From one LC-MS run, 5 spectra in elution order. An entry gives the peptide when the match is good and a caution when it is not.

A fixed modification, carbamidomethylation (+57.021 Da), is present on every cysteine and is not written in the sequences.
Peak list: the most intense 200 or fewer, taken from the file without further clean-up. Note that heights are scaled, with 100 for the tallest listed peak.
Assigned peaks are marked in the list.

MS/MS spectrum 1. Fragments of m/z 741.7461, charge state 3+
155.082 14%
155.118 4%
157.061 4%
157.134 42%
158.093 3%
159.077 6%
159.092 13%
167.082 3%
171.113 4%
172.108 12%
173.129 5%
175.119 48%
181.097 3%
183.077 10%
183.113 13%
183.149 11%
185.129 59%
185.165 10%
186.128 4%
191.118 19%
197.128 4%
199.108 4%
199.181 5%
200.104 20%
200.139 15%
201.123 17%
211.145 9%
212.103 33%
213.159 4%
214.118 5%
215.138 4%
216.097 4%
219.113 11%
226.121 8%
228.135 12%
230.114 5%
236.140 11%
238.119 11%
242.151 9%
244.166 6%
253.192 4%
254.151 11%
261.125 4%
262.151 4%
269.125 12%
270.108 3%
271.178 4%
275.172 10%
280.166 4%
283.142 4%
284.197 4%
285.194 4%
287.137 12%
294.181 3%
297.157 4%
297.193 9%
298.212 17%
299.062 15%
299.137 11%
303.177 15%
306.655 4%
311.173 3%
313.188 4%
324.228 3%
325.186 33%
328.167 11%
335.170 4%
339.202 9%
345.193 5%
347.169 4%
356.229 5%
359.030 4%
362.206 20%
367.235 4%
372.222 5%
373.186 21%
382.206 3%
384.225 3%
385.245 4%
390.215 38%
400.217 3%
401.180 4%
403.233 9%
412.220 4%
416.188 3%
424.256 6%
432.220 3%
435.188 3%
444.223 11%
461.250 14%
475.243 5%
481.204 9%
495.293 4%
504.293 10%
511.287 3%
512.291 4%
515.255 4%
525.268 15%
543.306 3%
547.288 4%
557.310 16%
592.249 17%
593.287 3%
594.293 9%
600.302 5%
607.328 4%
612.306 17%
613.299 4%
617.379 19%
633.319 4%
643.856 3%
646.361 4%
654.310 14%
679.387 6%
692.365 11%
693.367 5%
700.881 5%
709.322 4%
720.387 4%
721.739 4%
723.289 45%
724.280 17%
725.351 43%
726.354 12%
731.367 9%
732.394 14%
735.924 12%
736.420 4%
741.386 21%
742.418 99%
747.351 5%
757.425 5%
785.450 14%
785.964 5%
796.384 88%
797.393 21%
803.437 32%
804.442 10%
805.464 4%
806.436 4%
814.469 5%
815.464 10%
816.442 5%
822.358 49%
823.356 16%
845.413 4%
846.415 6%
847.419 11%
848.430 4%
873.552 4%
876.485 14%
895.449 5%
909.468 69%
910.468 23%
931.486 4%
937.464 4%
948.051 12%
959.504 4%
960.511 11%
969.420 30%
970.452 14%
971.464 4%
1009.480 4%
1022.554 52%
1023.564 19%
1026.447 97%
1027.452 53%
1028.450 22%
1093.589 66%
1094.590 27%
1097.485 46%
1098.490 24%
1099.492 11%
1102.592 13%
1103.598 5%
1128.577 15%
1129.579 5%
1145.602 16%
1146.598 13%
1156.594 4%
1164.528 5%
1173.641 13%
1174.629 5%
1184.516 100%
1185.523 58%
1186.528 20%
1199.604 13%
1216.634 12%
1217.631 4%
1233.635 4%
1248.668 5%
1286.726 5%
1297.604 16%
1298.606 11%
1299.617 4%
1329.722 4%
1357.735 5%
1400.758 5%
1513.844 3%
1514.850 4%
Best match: unidentified

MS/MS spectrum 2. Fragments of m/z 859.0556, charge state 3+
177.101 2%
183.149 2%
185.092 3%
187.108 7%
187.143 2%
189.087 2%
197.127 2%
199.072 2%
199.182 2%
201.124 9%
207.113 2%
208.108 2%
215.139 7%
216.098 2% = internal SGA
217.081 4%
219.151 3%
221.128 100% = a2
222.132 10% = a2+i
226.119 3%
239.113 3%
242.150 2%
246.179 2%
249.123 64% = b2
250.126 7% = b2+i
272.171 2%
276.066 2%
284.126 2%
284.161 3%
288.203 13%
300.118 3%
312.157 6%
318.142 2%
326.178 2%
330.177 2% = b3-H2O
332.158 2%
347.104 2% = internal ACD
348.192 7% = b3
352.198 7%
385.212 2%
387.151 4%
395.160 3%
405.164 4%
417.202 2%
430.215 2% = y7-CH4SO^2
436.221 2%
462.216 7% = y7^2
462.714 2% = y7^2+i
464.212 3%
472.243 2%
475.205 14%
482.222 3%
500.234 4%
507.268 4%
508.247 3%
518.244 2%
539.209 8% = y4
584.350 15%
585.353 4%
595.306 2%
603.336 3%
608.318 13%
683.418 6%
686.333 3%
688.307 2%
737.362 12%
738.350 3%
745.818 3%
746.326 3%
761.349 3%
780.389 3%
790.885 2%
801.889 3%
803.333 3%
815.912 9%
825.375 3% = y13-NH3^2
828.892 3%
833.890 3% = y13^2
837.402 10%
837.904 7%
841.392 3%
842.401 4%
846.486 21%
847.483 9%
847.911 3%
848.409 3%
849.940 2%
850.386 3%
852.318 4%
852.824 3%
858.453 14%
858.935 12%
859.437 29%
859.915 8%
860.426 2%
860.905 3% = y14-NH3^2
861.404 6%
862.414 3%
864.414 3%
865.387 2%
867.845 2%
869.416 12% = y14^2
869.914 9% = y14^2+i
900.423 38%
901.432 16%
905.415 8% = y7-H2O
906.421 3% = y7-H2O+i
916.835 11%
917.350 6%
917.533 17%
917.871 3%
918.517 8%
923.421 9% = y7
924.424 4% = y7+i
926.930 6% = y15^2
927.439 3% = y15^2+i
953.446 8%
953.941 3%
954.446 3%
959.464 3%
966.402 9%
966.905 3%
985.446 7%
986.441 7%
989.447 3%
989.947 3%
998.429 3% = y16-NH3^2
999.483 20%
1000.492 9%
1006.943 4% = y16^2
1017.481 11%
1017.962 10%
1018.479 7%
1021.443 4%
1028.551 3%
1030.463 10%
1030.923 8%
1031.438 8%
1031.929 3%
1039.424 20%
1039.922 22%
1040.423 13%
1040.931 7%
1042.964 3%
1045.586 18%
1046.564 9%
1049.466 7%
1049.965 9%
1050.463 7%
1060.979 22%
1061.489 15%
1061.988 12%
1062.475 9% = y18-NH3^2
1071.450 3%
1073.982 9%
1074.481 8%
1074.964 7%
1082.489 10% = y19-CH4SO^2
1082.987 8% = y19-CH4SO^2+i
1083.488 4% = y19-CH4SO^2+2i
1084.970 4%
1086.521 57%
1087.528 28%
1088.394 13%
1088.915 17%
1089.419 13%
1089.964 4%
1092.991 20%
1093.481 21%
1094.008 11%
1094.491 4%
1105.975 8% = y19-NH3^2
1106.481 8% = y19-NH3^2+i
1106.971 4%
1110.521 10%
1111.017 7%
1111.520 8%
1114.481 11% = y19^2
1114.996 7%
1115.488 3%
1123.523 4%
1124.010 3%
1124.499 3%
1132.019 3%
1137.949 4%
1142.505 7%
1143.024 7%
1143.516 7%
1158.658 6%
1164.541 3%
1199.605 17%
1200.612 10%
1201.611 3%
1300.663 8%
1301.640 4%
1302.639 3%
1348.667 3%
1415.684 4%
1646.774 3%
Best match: TFVSGACDASAK(carb)LWDIRDGM(ox)CR
Est. probability: 0.30
Alternatives: anything else (confidence 0.70)

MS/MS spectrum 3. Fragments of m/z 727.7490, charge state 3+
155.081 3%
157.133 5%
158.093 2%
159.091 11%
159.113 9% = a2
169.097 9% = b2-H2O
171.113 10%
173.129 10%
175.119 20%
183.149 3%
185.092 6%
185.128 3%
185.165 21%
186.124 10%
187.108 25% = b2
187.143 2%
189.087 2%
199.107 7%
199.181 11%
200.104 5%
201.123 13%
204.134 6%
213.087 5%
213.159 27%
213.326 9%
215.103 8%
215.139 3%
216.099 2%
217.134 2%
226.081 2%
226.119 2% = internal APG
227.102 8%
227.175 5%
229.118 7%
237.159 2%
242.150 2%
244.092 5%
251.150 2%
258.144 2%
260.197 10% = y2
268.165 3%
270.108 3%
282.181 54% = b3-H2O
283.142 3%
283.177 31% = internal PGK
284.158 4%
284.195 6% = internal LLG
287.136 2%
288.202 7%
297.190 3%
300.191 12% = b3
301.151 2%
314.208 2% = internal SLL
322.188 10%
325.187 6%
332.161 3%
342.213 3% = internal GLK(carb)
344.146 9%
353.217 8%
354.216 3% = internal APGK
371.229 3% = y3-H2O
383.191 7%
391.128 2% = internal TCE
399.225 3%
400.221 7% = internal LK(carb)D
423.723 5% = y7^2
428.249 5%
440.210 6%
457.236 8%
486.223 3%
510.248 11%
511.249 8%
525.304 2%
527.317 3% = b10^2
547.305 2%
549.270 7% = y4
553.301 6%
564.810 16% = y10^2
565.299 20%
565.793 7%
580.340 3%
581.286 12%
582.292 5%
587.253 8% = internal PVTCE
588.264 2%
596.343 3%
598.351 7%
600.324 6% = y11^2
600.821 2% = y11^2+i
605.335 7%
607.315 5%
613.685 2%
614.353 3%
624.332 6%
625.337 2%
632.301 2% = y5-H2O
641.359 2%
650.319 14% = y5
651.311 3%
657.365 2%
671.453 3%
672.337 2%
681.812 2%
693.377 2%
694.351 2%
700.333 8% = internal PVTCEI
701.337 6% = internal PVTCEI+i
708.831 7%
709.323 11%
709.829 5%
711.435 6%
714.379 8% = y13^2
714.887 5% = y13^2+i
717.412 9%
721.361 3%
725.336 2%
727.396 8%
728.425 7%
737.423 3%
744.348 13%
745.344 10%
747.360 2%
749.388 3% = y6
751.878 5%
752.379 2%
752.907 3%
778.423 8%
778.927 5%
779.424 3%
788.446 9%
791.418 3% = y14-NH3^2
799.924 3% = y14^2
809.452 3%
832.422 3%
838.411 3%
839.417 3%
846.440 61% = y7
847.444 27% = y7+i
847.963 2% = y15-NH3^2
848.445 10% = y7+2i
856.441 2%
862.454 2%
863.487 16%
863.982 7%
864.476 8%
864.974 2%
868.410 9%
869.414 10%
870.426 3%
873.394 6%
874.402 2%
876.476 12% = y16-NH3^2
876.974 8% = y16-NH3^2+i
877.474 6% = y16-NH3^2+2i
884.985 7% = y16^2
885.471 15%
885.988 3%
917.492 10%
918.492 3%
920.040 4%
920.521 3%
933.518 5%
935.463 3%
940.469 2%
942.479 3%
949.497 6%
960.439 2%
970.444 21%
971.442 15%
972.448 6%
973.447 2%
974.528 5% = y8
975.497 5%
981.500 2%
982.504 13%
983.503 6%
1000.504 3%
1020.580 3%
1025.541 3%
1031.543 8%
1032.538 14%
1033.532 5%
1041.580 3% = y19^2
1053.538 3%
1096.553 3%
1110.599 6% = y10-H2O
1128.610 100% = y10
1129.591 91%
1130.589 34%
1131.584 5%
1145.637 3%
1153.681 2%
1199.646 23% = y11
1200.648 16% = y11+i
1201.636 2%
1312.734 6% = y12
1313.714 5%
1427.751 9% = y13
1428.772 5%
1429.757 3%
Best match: VSLLGLK(carb)DLAPGKPVTCEIK
Est. probability: 0.85
Alternatives: anything else (confidence 0.15)

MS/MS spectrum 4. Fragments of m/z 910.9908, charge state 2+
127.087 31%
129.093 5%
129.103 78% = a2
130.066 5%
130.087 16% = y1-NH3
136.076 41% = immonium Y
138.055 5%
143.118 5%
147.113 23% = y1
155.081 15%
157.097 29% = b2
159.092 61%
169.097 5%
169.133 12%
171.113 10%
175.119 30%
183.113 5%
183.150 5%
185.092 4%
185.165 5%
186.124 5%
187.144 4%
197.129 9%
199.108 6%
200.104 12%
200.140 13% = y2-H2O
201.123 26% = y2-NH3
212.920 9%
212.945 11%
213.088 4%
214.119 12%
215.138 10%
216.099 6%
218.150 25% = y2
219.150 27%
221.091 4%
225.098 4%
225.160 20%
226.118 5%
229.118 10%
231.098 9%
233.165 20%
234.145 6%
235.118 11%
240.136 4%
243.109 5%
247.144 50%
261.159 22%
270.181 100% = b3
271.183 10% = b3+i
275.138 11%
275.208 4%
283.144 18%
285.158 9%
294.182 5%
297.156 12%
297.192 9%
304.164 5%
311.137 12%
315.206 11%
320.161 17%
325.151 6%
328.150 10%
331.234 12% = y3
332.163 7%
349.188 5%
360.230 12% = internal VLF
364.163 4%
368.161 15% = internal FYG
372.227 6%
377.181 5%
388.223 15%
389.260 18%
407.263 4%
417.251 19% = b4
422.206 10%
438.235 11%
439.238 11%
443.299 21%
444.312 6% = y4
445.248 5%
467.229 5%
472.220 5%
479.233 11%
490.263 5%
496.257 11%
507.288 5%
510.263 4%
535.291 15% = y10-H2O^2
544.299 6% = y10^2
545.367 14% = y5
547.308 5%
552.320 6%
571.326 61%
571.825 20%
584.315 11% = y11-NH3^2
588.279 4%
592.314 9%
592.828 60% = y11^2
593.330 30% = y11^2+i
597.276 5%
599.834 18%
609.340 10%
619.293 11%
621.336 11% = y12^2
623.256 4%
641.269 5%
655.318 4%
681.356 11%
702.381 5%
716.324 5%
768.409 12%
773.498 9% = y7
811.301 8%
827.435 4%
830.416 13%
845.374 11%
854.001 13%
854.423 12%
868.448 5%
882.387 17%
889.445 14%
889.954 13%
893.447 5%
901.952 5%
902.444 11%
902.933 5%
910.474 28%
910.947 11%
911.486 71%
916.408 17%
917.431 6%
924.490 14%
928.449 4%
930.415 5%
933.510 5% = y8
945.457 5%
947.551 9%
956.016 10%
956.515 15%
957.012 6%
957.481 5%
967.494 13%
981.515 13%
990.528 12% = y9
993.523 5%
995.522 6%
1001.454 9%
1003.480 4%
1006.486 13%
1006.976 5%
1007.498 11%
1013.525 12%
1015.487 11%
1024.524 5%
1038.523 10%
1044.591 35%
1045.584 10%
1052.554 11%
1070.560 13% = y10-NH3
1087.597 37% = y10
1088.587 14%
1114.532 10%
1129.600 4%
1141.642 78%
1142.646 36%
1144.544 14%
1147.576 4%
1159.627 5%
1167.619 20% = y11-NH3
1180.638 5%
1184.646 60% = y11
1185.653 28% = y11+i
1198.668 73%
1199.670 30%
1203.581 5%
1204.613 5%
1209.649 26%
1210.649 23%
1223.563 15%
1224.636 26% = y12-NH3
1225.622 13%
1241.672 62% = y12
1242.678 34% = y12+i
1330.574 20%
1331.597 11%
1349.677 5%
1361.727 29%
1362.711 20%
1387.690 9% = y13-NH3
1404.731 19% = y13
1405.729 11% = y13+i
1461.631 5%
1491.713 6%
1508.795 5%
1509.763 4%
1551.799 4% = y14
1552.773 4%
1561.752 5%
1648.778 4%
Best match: GVLFYGPPGCGK(carb)TLLAK
Est. probability: 0.90
Alternatives: none close

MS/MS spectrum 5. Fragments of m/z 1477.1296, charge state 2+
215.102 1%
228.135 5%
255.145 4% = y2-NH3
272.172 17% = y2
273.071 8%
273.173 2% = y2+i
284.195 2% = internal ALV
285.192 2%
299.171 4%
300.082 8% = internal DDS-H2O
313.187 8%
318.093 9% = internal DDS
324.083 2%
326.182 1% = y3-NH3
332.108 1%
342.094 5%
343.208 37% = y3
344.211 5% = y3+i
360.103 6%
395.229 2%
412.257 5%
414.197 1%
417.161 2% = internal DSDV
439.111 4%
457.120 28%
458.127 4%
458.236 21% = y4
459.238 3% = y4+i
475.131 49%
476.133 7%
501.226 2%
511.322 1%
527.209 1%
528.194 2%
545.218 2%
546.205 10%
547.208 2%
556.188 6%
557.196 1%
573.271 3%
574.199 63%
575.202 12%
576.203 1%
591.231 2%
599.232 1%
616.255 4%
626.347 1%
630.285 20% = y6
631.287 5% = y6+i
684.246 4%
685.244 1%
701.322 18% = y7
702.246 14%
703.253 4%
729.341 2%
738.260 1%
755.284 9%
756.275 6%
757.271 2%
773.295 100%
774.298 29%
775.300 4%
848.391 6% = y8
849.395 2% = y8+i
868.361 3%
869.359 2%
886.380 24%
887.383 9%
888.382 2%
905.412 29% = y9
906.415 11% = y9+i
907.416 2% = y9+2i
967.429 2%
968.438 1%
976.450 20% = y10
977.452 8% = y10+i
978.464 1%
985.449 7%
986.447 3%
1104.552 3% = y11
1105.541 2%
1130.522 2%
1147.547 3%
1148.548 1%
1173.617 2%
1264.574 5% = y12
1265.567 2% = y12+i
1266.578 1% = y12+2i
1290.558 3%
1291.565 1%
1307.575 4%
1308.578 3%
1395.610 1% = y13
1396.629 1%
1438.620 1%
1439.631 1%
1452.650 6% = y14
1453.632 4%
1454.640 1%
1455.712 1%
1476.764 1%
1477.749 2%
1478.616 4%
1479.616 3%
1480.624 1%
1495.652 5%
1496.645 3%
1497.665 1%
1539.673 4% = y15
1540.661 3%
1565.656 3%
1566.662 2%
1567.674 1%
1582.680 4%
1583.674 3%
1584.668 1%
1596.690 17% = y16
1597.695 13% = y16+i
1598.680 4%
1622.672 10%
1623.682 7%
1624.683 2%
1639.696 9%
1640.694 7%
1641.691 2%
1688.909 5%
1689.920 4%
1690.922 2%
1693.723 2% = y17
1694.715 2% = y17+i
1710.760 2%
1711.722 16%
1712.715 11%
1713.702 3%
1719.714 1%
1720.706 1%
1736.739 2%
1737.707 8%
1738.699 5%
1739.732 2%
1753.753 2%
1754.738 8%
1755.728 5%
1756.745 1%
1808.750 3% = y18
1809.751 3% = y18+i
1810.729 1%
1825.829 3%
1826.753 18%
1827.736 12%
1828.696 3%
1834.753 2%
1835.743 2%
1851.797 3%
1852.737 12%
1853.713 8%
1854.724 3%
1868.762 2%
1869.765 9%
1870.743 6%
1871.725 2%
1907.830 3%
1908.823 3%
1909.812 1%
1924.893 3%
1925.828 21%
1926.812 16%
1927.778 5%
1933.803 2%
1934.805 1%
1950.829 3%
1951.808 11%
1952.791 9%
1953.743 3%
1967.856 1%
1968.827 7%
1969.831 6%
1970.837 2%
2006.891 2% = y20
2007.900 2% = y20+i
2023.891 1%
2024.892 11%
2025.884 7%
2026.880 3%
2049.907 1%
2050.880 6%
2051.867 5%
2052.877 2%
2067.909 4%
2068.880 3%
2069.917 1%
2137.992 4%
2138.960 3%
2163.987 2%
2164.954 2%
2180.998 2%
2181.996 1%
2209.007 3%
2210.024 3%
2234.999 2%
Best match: CDDSDVAALVVDN(-nh3)GSGMCKAGFAGDDAPR
Est. probability: 0.70
Alternatives: anything else (confidence 0.30)

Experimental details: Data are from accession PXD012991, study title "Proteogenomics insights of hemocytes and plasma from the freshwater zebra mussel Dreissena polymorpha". The specimen is from Dreissena polymorpha. Proteins run briefly into SDS-PAGE, excised as a single band, trypsin digested; peptides analysed by LC-MS/MS on a Q Exactive HF. Cleaved with trypsin.